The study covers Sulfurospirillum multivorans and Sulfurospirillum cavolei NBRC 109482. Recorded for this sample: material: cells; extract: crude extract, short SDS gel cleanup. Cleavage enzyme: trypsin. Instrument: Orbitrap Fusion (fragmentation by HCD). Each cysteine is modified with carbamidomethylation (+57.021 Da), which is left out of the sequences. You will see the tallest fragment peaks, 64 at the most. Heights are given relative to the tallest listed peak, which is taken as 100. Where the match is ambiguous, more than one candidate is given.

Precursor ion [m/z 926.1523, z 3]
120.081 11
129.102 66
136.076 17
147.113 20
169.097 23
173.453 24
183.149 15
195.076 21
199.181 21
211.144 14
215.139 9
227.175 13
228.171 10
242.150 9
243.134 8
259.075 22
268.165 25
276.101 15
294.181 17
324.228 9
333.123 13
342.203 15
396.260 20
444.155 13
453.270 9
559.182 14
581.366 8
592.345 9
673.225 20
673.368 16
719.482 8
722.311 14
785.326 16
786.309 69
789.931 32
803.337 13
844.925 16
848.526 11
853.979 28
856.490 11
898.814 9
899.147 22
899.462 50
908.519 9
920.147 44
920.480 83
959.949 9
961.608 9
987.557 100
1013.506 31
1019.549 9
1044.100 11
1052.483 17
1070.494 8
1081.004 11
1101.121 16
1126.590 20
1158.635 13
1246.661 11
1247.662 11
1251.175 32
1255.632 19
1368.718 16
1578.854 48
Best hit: QM(+15.99)GQDNLPAVKPILEINPEHEIFK - firm, 99%
Modified residues: oxidation on M2; Elemental formula: C124H198N32O38S; Monoisotopic mass: 2775.4266 Da; Error: +3.1 ppm; Intensity explained: 80%; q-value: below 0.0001; Protein match: Chaperone protein HtpG (htpG, A0AA86AMI3); Position in protein: 552-575; Protein's organism: Sulfurospirillum multivorans; Precursor neutral mass: 2775.435 Da
Fragment matches: 987.557 [y17 2+]; 920.480 [parent-NH3 3+]; 786.309 [b7-NH3]; 129.102 [y1-H2O]; 899.462 [y7]; 1578.854 [y13]; 920.147 [parent-H2O 3+]; 1251.175 [y22 2+]; 789.931 [y13 2+]; 1013.506 [y8]; 853.979 [y14 2+]; 268.165 [internal PAV]; 169.097 [internal PA]; 259.075 [b2-NH3]; 199.181 [internal IL-CO]; 1126.590 [y9]; 147.113 [y1]; 396.260 [internal PAVK]; 673.225 [b6-NH3]; 1255.632 [y10]; 294.181 [y2]; 1052.483 [b10-H2O]; 1368.718 [y11]; 1101.121 [y19 2+]; 673.368 [y5]; 785.326 [b7-H2O]; 276.101 [b2]; 183.149 [internal LP-CO]; 559.182 [b5-NH3]; 211.144 [internal LP]; 227.175 [internal IL]; 1158.635 [y20 2+]; 444.155 [b4-NH3]; 803.337 [b7]; 333.123 [b3]; 120.081 [immonium F]; 1044.100 [y18 2+]; 228.171 [internal VK]; 215.139 [internal LE-CO]; 324.228 [internal PIL]; 453.270 [internal PILE]; 243.134 [internal LE]; 1070.494 [b10]